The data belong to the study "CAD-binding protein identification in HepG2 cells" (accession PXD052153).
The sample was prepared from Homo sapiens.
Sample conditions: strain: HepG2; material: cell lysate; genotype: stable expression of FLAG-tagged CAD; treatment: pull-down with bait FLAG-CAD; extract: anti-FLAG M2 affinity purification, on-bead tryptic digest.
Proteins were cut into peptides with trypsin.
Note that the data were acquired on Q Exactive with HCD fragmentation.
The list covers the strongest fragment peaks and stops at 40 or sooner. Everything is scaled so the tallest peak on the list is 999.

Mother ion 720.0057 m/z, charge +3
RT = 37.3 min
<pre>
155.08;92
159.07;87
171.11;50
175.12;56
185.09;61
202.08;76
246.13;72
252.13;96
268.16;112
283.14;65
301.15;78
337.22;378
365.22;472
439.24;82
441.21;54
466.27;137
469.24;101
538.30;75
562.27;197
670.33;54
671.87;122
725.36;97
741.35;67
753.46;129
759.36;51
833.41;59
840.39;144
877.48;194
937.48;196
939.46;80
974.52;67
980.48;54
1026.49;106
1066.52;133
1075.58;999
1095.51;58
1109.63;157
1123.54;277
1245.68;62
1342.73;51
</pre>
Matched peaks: none made
Shortlist: no reliable match